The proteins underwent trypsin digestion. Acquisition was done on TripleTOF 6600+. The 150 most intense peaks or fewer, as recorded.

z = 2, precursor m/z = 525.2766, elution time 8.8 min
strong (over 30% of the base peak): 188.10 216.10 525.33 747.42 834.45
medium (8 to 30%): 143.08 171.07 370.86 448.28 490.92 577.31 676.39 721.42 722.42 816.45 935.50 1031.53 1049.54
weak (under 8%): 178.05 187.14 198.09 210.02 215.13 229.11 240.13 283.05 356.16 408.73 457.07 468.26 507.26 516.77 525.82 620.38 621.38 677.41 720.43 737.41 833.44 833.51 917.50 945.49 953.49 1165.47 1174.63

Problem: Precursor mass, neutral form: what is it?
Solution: Neutral mass: 1048.539 Da; formula: (m/z − 1.00728) × 2.

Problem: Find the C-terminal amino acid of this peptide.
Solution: Lysine, written K.

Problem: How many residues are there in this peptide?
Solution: A total of 10 residues.

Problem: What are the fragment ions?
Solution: 834.45 [y(8)]; 747.42 [y(7)]; 216.10 [b(2)]; 188.10 [a(2)]; 1049.54 [precursor]; 676.39 [y(6)]; 577.31 [y(5)]; 448.28 [y(4)]; 816.45 [y(8)-H2O]; 935.50 [y(9)]; 356.16 [b(4)-H2O]; 408.73 [y(8)-H2O^2+]; 468.26 [y(9)^2+]; 516.77 [precursor-NH3^2+]; 198.09 [b(2)-H2O]; 917.50 [y(9)-H2O]

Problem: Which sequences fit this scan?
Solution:
1) NTSAVELSTK, 0.99

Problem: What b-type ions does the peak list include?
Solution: b2.

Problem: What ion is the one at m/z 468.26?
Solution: The ion observed at m/z 468.26 is y(9)^2+. It represents the last 9 residues (TSAVELSTK), charge 2+.